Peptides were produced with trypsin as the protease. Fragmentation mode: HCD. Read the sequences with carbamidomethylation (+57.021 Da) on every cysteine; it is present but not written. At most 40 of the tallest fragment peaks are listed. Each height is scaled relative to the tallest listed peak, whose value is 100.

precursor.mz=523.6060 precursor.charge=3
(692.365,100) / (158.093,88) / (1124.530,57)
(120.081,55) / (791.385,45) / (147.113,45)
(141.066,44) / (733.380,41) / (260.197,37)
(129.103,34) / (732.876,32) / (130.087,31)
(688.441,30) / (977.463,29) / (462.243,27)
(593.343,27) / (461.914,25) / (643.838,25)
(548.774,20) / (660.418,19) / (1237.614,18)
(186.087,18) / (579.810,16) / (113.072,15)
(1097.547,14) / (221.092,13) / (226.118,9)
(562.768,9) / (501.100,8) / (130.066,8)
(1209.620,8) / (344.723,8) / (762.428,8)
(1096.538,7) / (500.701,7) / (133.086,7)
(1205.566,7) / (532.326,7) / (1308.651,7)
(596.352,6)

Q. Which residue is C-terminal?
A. Lysine, written K.

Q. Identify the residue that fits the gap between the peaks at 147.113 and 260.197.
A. Observed 113.084, residue mass 113.084, matched to leucine or isoleucine (L/I).

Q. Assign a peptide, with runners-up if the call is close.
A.
1) NAPQFRFDWFIK - very strong

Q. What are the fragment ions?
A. 692.365 (y_10++), 158.093 (a_2), 120.081 (immonium F), 791.385 (PQFRFD internal), 147.113 (y_1), 260.197 (y_2), 129.103 (y_1-H2O), 130.087 (y_1-NH3), 593.343 (y_4), 461.914 (y_10+++), 643.838 (y_9++), 186.087 (b_2), 579.810 (y_8++), 226.118 (PQ internal)